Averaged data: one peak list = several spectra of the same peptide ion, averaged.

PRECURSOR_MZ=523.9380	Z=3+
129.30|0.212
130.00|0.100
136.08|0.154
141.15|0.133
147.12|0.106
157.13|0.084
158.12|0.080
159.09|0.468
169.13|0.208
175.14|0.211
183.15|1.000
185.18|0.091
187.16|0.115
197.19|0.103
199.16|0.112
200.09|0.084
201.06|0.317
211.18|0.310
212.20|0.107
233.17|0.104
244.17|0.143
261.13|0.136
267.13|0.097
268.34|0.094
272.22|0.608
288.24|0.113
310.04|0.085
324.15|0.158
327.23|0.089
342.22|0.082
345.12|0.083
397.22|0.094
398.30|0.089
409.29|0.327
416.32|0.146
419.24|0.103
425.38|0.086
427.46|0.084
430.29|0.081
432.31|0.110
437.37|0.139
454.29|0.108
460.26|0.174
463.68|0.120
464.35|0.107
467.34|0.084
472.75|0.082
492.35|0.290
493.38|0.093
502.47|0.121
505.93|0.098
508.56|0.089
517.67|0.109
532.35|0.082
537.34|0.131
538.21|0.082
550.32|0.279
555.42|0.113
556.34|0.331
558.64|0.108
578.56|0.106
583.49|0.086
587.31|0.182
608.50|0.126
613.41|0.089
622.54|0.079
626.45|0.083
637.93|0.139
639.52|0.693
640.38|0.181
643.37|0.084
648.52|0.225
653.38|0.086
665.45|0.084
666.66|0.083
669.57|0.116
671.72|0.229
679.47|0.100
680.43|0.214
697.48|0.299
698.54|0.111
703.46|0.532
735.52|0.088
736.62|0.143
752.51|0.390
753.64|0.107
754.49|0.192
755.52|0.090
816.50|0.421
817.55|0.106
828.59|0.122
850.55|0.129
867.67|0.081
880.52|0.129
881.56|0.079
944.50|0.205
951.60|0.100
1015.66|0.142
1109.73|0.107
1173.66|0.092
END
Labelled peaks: 175.14 y1, 272.22 y2, 409.29 y3, 556.34 y4, 703.46 y5, 816.50 y6, 944.50 y7, 472.75 y7(2+), 1015.66 y8, 508.56 y8(2+), 1173.66 y10, 587.31 y10(2+), 680.43 y11(2+), 211.18 b2, 397.22 b3, 454.29 b4, 555.42 b5, 626.45 b6, 754.49 b7, 157.13 y1-H2O, 537.34 b5-H2O, 183.15 a2, 159.09 immonium W, 755.52 b7 iso1, 817.55 y6 iso1
Potential peptides: {"PLWGTAQLFM(ox)HPR": 0.99}
Theoretical neutral mass: 1568.7922 Da
Share of listed intensity explained: 38%
Order taken from the database: P1-L2

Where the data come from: Sample from Zea mays. Peptides were fragmented with HCD. Fragment tolerance: 0.5 m/z.